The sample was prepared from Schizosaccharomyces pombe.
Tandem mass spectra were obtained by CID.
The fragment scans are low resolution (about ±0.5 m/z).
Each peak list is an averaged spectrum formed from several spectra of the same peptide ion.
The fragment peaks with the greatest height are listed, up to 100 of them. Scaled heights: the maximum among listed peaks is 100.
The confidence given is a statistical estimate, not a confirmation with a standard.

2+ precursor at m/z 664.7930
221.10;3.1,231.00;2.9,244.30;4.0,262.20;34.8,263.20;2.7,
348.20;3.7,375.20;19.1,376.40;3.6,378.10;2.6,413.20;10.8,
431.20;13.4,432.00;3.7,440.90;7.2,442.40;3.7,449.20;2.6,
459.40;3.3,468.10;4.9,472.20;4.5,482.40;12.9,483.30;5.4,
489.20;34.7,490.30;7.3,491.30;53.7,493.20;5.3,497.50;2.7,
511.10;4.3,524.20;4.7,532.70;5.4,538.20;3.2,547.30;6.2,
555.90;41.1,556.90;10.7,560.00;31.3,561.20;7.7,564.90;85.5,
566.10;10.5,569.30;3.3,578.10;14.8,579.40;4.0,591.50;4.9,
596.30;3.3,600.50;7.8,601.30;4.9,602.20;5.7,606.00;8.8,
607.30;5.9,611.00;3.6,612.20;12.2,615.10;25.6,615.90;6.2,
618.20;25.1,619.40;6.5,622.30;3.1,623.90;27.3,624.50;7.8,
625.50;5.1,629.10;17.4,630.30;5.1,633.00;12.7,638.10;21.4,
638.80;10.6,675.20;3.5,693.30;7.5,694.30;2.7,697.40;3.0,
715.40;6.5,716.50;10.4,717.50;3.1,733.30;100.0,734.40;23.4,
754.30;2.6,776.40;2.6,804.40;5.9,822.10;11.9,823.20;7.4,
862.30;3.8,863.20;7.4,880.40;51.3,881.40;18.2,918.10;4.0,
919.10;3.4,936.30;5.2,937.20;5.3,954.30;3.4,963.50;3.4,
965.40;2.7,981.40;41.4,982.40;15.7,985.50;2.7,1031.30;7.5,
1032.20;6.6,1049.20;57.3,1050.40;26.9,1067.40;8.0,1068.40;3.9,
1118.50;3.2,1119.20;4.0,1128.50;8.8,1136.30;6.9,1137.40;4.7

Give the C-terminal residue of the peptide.
Arginine, R.

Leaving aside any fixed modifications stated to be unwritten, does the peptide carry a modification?
Yes, namely oxidation on M5.

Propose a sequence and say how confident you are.
EAFTM(+15.99)DENLSR
Estimated probability: 0.99

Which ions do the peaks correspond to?
ion	m/z
y2	262.20
b3	348.20
y3	375.20
y3 iso1	376.40
b4-H2O	431.20
b4	449.20
y4-NH3	472.20
y8-H2O++	482.40
y4	489.20
y4 iso1	490.30
y8++	491.30
y9-H2O++	555.90
y9++	564.90
b5-H2O	578.10
b5	596.30
y5	618.20
b6-H2O	693.30
b6-H2O iso1	694.30
y6-H2O	715.40
y6	733.30
y6 iso1	734.40
y7-H2O	862.30
y7	880.40
y7 iso1	881.40
b8-H2O	936.30
b8-NH3	937.20
b8	954.30
y8	981.40
y8 iso1	982.40
b9	1067.40
b9 iso1	1068.40
y9	1128.50